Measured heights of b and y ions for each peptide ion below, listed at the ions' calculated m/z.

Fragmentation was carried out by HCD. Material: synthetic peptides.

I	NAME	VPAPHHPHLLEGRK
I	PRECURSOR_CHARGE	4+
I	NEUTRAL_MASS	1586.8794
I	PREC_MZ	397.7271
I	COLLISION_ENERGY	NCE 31
n	Mass	intensity	ion
1	147.11	382	y1+
2	180.62	29	y3++
3	197.13	85	b2+
4	268.17	198	b3+
5	301.68	41	y5++
6	317.19	74	y8+++
7	360.24	257	y3+
8	362.88	102	y9+++
9	408.56	370	y10+++
10	410.22	38	b11+++
11	426.76	255	y7++
12	437.23	79	b8++
13	440.91	1000	y11+++
14	464.59	213	y12+++
15	475.28	740	y8++
16	489.28	504	y4+
17	496.94	231	y13+++
18	502.28	41	b5+
19	543.81	548	y9++
20	602.36	617	y5+
21	612.34	364	y10++
22	660.87	907	y11++
23	696.39	208	y12++
24	715.45	487	y6+
25	852.51	182	y7+
26	949.56	924	y8+
27	1086.62	180	y9+
END

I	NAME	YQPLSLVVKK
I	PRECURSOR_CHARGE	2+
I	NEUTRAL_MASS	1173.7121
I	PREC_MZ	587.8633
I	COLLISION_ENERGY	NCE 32
n	Mass	intensity	ion
1	147.11	133	y1+
2	275.21	45	y2+
3	292.13	420	b2+
4	374.28	58	y3+
5	442.30	212	y8++
6	473.34	34	y4+
7	586.43	16	y5+
8	673.46	113	y6+
9	786.54	32	y7+
10	883.60	1000	y8+
END

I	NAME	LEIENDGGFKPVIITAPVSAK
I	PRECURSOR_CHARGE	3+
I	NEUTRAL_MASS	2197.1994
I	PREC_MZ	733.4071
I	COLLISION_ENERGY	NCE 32
n	Mass	intensity	ion
1	147.11	72	y1+
2	218.15	51	y2+
3	243.13	1000	b2+
4	251.16	13	y5++
5	286.67	4	y6++
6	305.18	198	y3+
7	356.22	79	b3+
8	393.74	8	y8++
9	404.25	16	y4+
10	485.26	38	b4+
11	501.30	535	y5+
12	548.34	29	y11++
13	572.34	191	y6+
14	599.30	13	b5+
15	600.80	5	b11++
16	612.39	55	y12++
17	650.33	7	b12++
18	673.39	363	y7+
19	685.92	6	y13++
20	706.87	8	b13++
21	714.33	15	b6+
22	714.43	7	y14++
23	742.95	128	y15++
24	786.47	260	y8+
25	800.46	73	y16++
26	828.37	7	b8+
27	849.46	15	b16++
28	857.48	239	y17++
29	899.56	150	y9+
30	922.00	261	y18++
31	975.44	18	b9+
32	978.54	376	y19++
33	998.62	32	y10+
34	1043.06	85	y20++
35	1095.68	371	y11+
36	1103.54	14	b10+
37	1223.77	37	y12+
38	1299.66	24	b12+
39	1370.84	9	y13+
40	1412.74	20	b13+
41	1427.86	7	y14+
42	1484.88	8	y15+
43	1713.95	4	y17+
END

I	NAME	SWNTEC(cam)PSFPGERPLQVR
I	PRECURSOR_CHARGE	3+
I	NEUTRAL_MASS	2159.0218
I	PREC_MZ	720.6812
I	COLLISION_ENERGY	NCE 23
n	Mass	intensity	ion
1	175.12	13	y1+
2	274.12	494	b2+
3	384.75	5	y6++
4	388.16	90	b3+
5	477.78	4	y8++
6	489.21	117	b4+
7	526.30	152	y9++
8	599.84	38	y10++
9	618.25	115	b5+
10	643.35	22	y11++
11	691.88	867	y12++
12	771.90	980	y13++
13	778.28	77	b6+
14	836.42	493	y14++
15	886.94	494	y15++
16	943.96	1000	y16++
17	1109.44	16	b9+
END

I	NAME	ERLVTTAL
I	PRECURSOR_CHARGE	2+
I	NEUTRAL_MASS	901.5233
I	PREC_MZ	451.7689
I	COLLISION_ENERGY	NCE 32
n	Mass	intensity	ion
1	132.10	1000	y1+
2	203.14	304	y2+
3	399.24	119	b3+
4	498.30	261	b4+
5	599.35	207	b5+
6	700.40	493	b6+
7	771.44	488	b7+
END

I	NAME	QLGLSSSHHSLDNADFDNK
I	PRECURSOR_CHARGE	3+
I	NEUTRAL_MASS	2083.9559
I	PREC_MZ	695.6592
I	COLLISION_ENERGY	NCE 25
n	Mass	intensity	ion
1	147.11	39	y1+
2	242.15	124	b2+
3	261.16	202	y2+
4	299.17	44	b3+
5	376.18	16	y3+
6	474.24	19	b9++
7	523.25	103	y4+
8	638.28	171	y5+
9	638.28	171	y11++
10	706.81	42	y12++
11	709.32	18	y6+
12	750.33	74	y13++
13	781.86	16	b15++
14	793.85	211	y14++
15	823.36	87	y7+
16	837.36	657	y15++
17	893.90	83	y16++
18	912.91	40	b17++
19	922.41	1000	y17++
20	938.39	90	y8+
21	969.93	13	b18++
22	978.96	88	y18++
23	1051.47	43	y9+
24	1138.50	96	y10+
25	1275.56	42	y11+
END

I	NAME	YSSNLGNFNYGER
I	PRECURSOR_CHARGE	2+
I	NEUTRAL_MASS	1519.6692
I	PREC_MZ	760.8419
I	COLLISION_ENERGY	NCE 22
n	Mass	intensity	ion
1	175.12	47	y1+
2	251.10	85	b2+
3	304.16	26	y2+
4	338.13	16	b3+
5	361.18	159	y3+
6	452.18	83	b4+
7	524.25	111	y4+
8	535.26	33	y9++
9	565.26	281	b5+
10	592.28	36	y10++
11	622.28	37	b6+
12	635.79	251	y11++
13	638.29	199	y5+
14	679.31	77	y12++
15	736.33	32	b7+
16	785.36	202	y6+
17	883.39	24	b8+
18	899.40	173	y7+
19	956.42	1000	y8+
20	997.44	22	b9+
21	1069.51	180	y9+
22	1160.50	37	b10+
23	1183.55	76	y10+
24	1217.52	5	b11+
25	1270.58	70	y11+
26	1346.56	8	b12+
27	1357.61	20	y12+
END

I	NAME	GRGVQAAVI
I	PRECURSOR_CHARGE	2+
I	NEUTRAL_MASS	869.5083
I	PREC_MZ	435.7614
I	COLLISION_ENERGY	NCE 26
n	Mass	intensity	ion
1	132.10	261	y1+
2	214.13	3	b2+
3	231.17	195	y2+
4	249.64	6	b5++
5	285.16	81	b6++
6	302.21	3	y3+
7	320.68	289	b7++
8	370.21	61	b8++
9	370.22	61	b4+
10	373.24	2	y4+
11	498.28	42	b5+
12	569.32	153	b6+
13	640.35	1000	b7+
14	739.42	513	b8+
END

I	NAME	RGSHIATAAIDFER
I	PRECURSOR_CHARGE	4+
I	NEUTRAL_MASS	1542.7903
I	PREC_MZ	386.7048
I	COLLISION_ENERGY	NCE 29
n	Mass	intensity	ion
1	175.12	790	y1+
2	219.61	37	b4++
3	226.12	121	y3++
4	276.16	240	b5++
5	304.16	290	y2+
6	311.67	409	b6++
7	362.20	622	b7++
8	397.72	691	b8++
9	433.24	360	b9++
10	438.22	369	b4+
11	451.23	627	y3+
12	547.29	31	b11++
13	551.30	144	b5+
14	566.26	1000	y4+
15	622.34	75	b6+
16	679.34	68	y5+
17	794.43	21	b8+
18	865.46	65	b9+
END

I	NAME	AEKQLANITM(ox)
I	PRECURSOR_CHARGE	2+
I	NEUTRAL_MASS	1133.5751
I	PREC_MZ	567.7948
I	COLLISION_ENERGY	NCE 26
n	Mass	intensity	ion
1	166.05	914	y1+
2	201.09	88	b2+
3	267.10	1000	y2+
4	329.18	66	b3+
5	378.21	22	b7++
6	380.18	129	y3+
7	434.75	50	b8++
8	457.24	83	b4+
9	485.27	124	b9++
10	494.23	136	y4+
11	565.27	176	y5+
12	570.32	226	b5+
13	641.36	207	b6+
14	678.35	37	y6+
15	755.40	228	b7+
16	806.41	29	y7+
17	868.49	398	b8+
18	934.50	143	y8+
19	969.54	308	b9+
END

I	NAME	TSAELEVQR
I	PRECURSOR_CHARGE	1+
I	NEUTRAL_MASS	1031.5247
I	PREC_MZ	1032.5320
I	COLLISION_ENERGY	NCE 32
n	Mass	intensity	ion
1	175.12	1000	y1+
2	389.17	476	b4+
3	402.25	624	y3+
4	502.25	241	b5+
5	631.29	487	b6+
6	644.37	748	y5+
END

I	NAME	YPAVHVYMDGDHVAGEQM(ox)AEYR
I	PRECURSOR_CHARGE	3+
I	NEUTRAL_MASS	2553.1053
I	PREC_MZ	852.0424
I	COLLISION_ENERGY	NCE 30
n	Mass	intensity	ion
1	261.12	345	b2+
2	332.16	490	b3+
3	338.18	444	y2+
4	431.23	276	b4+
5	568.29	165	b5+
6	667.36	387	b6+
7	693.30	875	b12++
8	742.84	234	b13++
9	935.41	472	b17++
10	944.39	373	y16++
11	993.92	154	y17++
12	999.42	495	y8+
13	1062.45	419	y18++
14	1070.46	1000	y9+
15	1111.98	98	y19++
16	1147.50	124	y20++
17	1169.53	258	y10+
18	1248.54	434	b11+
END